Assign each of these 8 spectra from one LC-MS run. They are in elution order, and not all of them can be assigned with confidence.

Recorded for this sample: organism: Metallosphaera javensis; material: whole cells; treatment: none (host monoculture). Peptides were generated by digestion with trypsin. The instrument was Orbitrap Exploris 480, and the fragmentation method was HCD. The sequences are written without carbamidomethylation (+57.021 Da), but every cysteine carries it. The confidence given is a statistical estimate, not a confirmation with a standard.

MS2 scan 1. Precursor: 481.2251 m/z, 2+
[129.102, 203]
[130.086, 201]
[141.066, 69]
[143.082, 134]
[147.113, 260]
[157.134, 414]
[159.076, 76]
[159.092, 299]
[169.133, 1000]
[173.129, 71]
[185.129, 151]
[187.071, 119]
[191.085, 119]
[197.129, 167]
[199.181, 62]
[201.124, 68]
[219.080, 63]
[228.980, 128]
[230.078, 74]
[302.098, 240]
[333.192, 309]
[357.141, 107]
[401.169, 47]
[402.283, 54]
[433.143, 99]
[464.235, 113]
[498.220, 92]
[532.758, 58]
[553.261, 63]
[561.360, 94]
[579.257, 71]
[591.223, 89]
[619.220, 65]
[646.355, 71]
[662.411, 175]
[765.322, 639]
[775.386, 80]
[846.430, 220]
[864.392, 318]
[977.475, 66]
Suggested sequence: PVGEDMWK
Certainty: secure, 99%
Error: -1.9 ppm
Bond coverage: 6 of 7
Ion assignments: y1-18 129.102, y1-17 130.086, y1 147.113, internal GE-28 159.076, imm. W 159.092, a2 169.133, internal GE 187.071, b2 197.129, internal GED 302.098, y2 333.192, internal VGED 401.169, y3 464.235, b5 498.220, y4 579.257, y6 765.322, y7 864.392

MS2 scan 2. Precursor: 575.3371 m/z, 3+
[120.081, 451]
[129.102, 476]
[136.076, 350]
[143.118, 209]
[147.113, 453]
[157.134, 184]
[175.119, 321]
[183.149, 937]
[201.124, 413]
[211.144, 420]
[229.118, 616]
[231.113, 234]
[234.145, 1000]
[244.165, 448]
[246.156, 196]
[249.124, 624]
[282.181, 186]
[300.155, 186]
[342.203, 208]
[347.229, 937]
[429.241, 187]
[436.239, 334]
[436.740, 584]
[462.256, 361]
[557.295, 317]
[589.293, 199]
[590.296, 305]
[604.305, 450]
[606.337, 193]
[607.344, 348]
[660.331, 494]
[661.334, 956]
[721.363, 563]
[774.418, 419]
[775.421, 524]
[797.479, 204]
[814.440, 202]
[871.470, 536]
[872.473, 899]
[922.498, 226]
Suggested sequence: EIILK[Methyl]GEIPITAEQR
Certainty: outside chance, 25%
Other candidates: E[Methyl]IILKGEIPITAEQR, outside chance, 5%; EIILKGE[Methyl]IPITAEQR, outside chance, 5%
The doubt is over which residue is modified.
Ion assignments (first sequence): y1 175.119, y10^2 557.295, y5 604.305, b7 797.479, y7 814.440

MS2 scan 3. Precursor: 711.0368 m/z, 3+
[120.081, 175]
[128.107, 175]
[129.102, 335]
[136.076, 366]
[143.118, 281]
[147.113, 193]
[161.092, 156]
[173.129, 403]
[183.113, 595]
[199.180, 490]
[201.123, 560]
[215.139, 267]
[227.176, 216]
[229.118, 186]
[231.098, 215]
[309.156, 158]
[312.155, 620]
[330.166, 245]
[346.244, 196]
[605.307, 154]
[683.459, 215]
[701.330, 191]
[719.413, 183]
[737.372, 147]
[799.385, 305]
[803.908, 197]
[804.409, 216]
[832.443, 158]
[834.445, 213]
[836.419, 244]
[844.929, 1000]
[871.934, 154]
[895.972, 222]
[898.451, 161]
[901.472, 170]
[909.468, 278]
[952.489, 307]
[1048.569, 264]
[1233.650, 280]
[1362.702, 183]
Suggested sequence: VTELPTQEGQTLDEMIK[Methyl]GK
Certainty: probable, 85%
Error: +0.3 ppm
Bond coverage: 10 of 18
Ion assignments: y1-18 129.102, y1 147.113, a2 173.129, b2-18 183.113, b2 201.123, internal TL 215.139, internal LD 229.118, internal TE 231.098, b3-18 312.155, b3 330.166, y3 346.244, y6 719.413, y13-17^2 737.372, y7 834.445, y15-17^2 836.419, y15^2 844.929, b8 898.451, y16^2 901.472, y9 1048.569, y11 1233.650, y12 1362.702

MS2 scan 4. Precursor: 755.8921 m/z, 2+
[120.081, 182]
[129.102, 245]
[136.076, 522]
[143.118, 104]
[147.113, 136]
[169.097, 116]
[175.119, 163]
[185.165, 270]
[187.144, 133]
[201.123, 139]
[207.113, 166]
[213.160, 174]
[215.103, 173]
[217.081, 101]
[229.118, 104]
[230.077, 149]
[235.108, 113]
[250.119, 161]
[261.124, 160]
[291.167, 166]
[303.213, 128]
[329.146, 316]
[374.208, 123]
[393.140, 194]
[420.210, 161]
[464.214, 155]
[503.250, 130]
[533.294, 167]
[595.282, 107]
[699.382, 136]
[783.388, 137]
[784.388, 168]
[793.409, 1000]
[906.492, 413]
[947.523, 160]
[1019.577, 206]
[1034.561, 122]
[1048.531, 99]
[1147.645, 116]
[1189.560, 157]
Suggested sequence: VN[Deamidated]NYLLPYLESGK
Certainty: secure, 98%
Error: -1.2 ppm
Bond coverage: 9 of 12
Ion assignments: y1-18 129.102, imm. Y 136.076, y1 147.113, b2 215.103, internal ES 217.081, internal N[Deamidated]N 230.077, internal PY 261.124, y3 291.167, b3 329.146, internal LPY 374.208, internal N[Deamidated]NY 393.140, y4 420.210, internal PYLE 503.250, y5 533.294, y7 793.409, y8 906.492, y9 1019.577

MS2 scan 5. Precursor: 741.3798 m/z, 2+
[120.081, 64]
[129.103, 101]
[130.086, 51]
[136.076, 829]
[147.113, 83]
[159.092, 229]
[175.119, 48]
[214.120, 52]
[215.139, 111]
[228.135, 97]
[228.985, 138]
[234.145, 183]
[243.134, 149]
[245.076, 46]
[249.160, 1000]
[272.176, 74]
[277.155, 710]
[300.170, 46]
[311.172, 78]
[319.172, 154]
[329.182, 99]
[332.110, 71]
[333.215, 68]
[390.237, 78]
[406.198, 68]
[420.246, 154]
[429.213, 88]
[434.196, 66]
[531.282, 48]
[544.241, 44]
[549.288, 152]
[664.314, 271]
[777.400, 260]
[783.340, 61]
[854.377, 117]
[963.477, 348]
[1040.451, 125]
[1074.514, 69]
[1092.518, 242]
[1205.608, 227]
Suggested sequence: unidentified

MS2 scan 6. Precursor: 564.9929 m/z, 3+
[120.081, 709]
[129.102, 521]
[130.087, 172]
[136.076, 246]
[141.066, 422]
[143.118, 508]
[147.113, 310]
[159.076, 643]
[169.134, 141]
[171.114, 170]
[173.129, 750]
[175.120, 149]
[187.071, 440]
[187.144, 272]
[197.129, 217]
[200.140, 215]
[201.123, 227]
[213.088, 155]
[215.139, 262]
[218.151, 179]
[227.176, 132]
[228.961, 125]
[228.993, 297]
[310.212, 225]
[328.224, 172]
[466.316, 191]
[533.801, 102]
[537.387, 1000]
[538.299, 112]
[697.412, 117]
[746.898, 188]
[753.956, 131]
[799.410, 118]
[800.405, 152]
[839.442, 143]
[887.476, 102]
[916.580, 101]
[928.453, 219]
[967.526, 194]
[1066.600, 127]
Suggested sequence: not identified

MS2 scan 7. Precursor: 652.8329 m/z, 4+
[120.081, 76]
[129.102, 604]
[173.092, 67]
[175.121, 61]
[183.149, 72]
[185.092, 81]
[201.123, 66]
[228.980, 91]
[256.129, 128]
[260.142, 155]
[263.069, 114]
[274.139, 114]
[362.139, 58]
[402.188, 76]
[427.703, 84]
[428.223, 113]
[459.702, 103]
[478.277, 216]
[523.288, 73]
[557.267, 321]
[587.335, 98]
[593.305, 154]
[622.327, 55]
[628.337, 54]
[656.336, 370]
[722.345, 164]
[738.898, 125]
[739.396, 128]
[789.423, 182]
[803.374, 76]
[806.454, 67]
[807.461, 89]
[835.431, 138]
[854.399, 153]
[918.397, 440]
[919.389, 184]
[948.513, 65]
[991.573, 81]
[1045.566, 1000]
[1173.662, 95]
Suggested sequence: not identified

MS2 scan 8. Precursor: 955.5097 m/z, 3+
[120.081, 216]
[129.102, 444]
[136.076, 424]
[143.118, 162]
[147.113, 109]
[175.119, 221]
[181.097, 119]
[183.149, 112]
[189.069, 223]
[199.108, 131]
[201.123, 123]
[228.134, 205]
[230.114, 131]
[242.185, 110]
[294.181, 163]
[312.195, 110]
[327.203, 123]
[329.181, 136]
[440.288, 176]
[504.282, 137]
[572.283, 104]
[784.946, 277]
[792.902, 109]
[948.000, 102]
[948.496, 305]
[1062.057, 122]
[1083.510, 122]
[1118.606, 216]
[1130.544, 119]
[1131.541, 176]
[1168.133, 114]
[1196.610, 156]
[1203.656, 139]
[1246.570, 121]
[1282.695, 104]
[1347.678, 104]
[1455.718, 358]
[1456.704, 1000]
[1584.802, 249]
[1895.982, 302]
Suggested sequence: none found